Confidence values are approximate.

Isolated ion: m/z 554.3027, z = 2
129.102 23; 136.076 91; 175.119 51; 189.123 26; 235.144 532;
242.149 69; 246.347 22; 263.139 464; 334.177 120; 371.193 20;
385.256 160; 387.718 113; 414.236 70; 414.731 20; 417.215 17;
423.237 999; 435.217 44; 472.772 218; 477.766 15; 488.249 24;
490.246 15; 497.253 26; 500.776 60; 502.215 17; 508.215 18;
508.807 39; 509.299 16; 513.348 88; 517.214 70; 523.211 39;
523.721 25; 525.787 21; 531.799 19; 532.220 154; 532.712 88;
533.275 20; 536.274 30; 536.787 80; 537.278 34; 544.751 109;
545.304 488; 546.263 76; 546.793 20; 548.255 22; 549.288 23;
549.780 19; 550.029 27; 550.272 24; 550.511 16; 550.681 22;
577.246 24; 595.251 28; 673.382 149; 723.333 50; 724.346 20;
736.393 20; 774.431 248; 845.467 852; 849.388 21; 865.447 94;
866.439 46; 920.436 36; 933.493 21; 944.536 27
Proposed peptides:
1. YVATC(cam)KPLR (0.99)
Modifications: carbamidomethylation on C5
Formula: C49H82N14O13S
Calculated mass: 1106.5907 Da
Explained intensity: 66%
Measured neutral mass: 1106.591 Da
Stretches of unproven order: P7-L8
Peaks accounted for: 423.237 is y_7++; 845.467 is y_7+; 235.144 is a_2+; 263.139 is b_2+; 774.431 is y_6+; 472.772 is y_8++; 385.256 is y_3+; 673.382 is y_5+; 334.177 is b_3+; 387.718 is y_6++; 136.076 is immonium Y; 513.348 is y_4+; 414.236 is y_7-H2O++; 175.119 is y_1+; 595.251 is b_5+; 944.536 is y_8+; 577.246 is b_5-H2O+; 933.493 is b_8+; 417.215 is b_4-H2O+

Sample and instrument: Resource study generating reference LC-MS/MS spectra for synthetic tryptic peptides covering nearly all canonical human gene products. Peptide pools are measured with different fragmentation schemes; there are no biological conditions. The sample: run type: standard. Precursors were fragmented using HCD. The sample consists of synthetic peptides.